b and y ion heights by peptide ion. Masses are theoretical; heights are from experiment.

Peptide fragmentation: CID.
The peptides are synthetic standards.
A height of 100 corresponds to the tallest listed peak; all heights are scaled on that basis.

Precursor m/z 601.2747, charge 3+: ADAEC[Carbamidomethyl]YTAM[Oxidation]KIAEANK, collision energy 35
187.071: 3.00 = b2
258.108: 4.00 = b3
323.182: 1.00 = y6^2
332.193: 3.00 = y3
387.151: 9.00 = b4
460.747: 5.00 = y8^2
461.235: 10.00 = y4
496.266: 8.00 = y9^2
532.273: 31.01 = y5
546.790: 12.00 = y10^2
547.182: 11.00 = b5
579.234: 10.00 = b10^2
628.321: 33.01 = y11^2
635.776: 8.00 = b11^2
645.357: 4.00 = y6
671.294: 5.00 = b12^2
708.336: 100.00 = y12^2
710.245: 5.00 = b6
735.816: 2.00 = b13^2
771.334: 3.00 = b14^2
773.452: 42.99 = y7
808.376: 87.99 = y14^2
811.293: 3.00 = b7
828.356: 4.00 = b15^2
865.890: 11.00 = y15^2
882.330: 2.00 = b8
1029.365: 4.00 = b9

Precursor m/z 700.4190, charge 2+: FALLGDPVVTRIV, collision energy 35
219.113: 9.00 = b2
231.170: 2.00 = y2
332.197: 25.00 = b3
343.732: 1.00 = y6^2
387.271: 7.00 = y3
445.281: 18.99 = b4
488.319: 29.00 = y4
502.302: 8.00 = b5
534.824: 8.00 = y10^2
585.338: 56.98 = b11^2
587.388: 22.00 = y5
591.366: 45.00 = y11^2
617.329: 49.00 = b6
626.885: 16.00 = y12^2
641.880: 58.98 = b12^2
686.456: 8.00 = y6
714.382: 1.00 = b7
783.509: 87.01 = y7
813.451: 10.00 = b8
898.536: 24.00 = y8
912.519: 24.00 = b9
955.557: 100.00 = y9
1013.567: 7.00 = b10
1068.641: 25.00 = y10
1169.668: 10.00 = b11
1181.725: 4.00 = y11
1252.762: 1.00 = y12

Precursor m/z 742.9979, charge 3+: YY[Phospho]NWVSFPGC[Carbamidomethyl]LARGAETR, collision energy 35
276.167: 6.00 = y2
380.707: 1.00 = y7^2
407.100: 9.00 = b2
521.143: 15.00 = b3
545.775: 4.00 = y10^2
594.301: 48.00 = y11^2
667.835: 23.00 = y12^2
689.369: 1.00 = y6
707.223: 17.00 = b4
711.351: 100.00 = y13^2
760.886: 49.00 = y14^2
806.291: 14.00 = b5
853.925: 27.00 = y15^2
876.374: 3.00 = b14^2
893.323: 2.00 = b6
910.947: 36.01 = y16^2
911.892: 13.00 = b15^2
976.414: 2.00 = b16^2
1032.462: 4.00 = y17^2
1033.521: 1.00 = y9
1040.391: 3.00 = b7

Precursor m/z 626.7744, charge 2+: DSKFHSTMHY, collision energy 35
319.140: 13.00 = y2
331.161: 3.00 = b3
388.163: 1.00 = y6^2
450.181: 6.00 = y3
461.697: 6.00 = y7^2
467.708: 1.00 = b8^2
478.230: 24.00 = b4
525.745: 21.00 = y8^2
536.237: 95.02 = b9^2
551.228: 9.00 = y4
569.261: 100.00 = y9^2
615.289: 17.00 = b5
638.260: 18.01 = y5
702.321: 4.00 = b6
775.319: 37.99 = y6
803.368: 3.00 = b7
922.388: 31.01 = y7
934.409: 14.00 = b8
1050.483: 1.00 = y8
1071.468: 3.00 = b9

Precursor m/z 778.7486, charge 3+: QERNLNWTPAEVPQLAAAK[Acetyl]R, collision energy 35
244.153: 1.00 = y4^2
258.108: 3.00 = b2
336.214: 2.00 = y6^2
345.224: 4.00 = y2
400.243: 3.00 = y7^2
414.210: 4.00 = b3
416.262: 13.00 = y3
448.769: 42.99 = y8^2
471.233: 4.00 = b7^2
487.299: 15.00 = y4
498.303: 9.00 = y9^2
521.757: 7.00 = b8^2
528.253: 3.00 = b4
558.336: 26.00 = y5
562.825: 5.00 = y10^2
570.283: 4.00 = b9^2
598.343: 3.00 = y11^2
605.802: 7.00 = b10^2
641.337: 6.00 = b5
646.870: 66.99 = y12^2
670.323: 29.00 = b11^2
671.420: 17.00 = y6
697.394: 21.00 = y13^2
719.857: 68.02 = b12^2
755.379: 12.00 = b6
768.384: 8.00 = b13^2
799.478: 9.00 = y7
832.413: 11.00 = b14^2
847.455: 4.00 = y15^2
888.955: 24.00 = b15^2
896.531: 100.00 = y8
903.997: 5.00 = y16^2
924.474: 15.00 = b16^2
941.459: 18.01 = b7
959.992: 21.00 = b17^2
961.018: 6.00 = y17^2
995.600: 26.00 = y9
1039.069: 2.00 = y18^2
1042.506: 23.00 = b8
1080.563: 10.00 = b19^2
1103.590: 6.00 = y19^2
1124.642: 6.00 = y10
1139.559: 3.00 = b9
1195.679: 3.00 = y11
1210.596: 2.00 = b10
1292.732: 12.00 = y12
1339.639: 2.00 = b11
1393.780: 2.00 = y13
1438.707: 15.00 = b12

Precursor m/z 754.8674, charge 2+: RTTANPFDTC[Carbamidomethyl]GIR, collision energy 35
258.156: 2.00 = b2
345.224: 1.00 = y3
394.706: 1.00 = b7^2
430.241: 3.00 = b4
452.220: 1.00 = b8^2
483.229: 1.00 = y8^2
502.743: 3.00 = b9^2
505.255: 1.00 = y4
544.284: 10.00 = b5
575.769: 1.00 = y10^2
582.759: 3.00 = b10^2
606.303: 100.00 = y5
611.269: 3.00 = b11^2
626.293: 5.00 = y11^2
641.337: 3.00 = b6
667.812: 3.00 = b12^2
676.817: 4.00 = y12^2
721.330: 4.00 = y6
788.405: 3.00 = b7
903.432: 89.01 = b8
965.451: 11.00 = y8
1004.480: 3.00 = b9
1079.494: 4.00 = y9
1150.531: 2.00 = y10
1164.510: 2.00 = b10
1221.532: 5.00 = b11
1251.579: 3.00 = y11
1334.616: 7.00 = b12
1352.626: 5.00 = y12

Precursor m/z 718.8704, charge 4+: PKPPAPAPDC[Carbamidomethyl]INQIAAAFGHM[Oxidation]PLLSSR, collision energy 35
226.155: 8.45 = b2
294.679: 2.82 = b6^2
330.197: 2.82 = b7^2
336.706: 2.82 = y6^2
349.183: 5.63 = y3
378.724: 2.82 = b8^2
410.223: 8.45 = y7^2
434.892: 1.41 = y12^3
436.237: 12.67 = b9^2
458.571: 1.41 = y13^3
462.267: 8.45 = y4
478.753: 7.04 = y8^2
491.298: 8.45 = b5
507.263: 5.63 = y9^2
516.253: 5.63 = b10^2
572.795: 11.27 = b11^2
575.351: 4.23 = y5
580.798: 8.45 = y10^2
588.350: 1.41 = b6
614.661: 2.82 = y17^3
616.316: 7.04 = y11^2
629.816: 11.27 = b12^2
651.835: 28.17 = y12^2
659.388: 25.34 = b7
668.005: 2.82 = y18^3
672.404: 83.11 = y6
685.347: 42.26 = b20^3
687.353: 100.00 = y13^2
693.845: 8.45 = b13^2
706.347: 2.82 = y19^3
734.359: 40.84 = b21^3
738.698: 49.29 = y20^3
743.895: 56.35 = y14^2
750.387: 18.31 = b14^2
756.440: 2.82 = b8
762.377: 4.23 = y21^3
766.710: 1.41 = b22^3
785.906: 5.63 = b15^2
794.728: 11.27 = y22^3
804.405: 8.45 = b23^3
807.925: 21.13 = y15^2
818.407: 1.41 = y23^3
819.439: 11.27 = y7
821.424: 7.04 = b16^2
856.943: 11.27 = b17^2
864.946: 47.88 = y16^2
871.467: 9.86 = b9
883.109: 81.69 = y25^3
921.488: 12.67 = y17^2
925.807: 4.23 = y26^3
930.477: 2.82 = b18^2
956.498: 2.82 = y8
958.988: 5.63 = b19^2
1001.503: 18.31 = y18^2
1013.520: 5.63 = y9
1027.517: 16.91 = b20^2
1031.498: 4.23 = b10
1059.017: 2.82 = y19^2
1101.035: 5.63 = b21^2
1107.543: 14.09 = y20^2
1144.582: 8.45 = b11
1160.588: 1.41 = y10
1191.588: 1.41 = y22^2
1258.625: 2.82 = b12
1275.633: 2.82 = y24^2

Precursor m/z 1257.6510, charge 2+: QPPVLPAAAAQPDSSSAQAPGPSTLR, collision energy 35
535.324: 3.00 = b5
630.357: 2.00 = y6
727.410: 52.98 = y7
774.451: 2.00 = b8
798.447: 17.00 = y8
799.892: 3.00 = y16^2
845.488: 2.00 = b9
916.525: 3.00 = b10
926.505: 4.00 = y9
990.493: 20.00 = y21^2
997.543: 4.00 = y10
1044.584: 11.00 = b11
1047.035: 12.00 = y22^2
1084.575: 7.00 = y11
1145.095: 25.00 = y24^2
1171.607: 5.00 = y12
1193.622: 16.00 = y25^2
1258.639: 4.00 = y13
1373.666: 2.00 = y14
1470.718: 100.00 = y15
1517.759: 1.00 = b16
1598.777: 15.00 = y16
1669.814: 18.01 = y17
1716.855: 2.00 = b18
1740.851: 15.00 = y18
1787.892: 7.00 = b19
1811.888: 7.00 = y19
1882.925: 2.00 = y20
1979.978: 31.01 = y21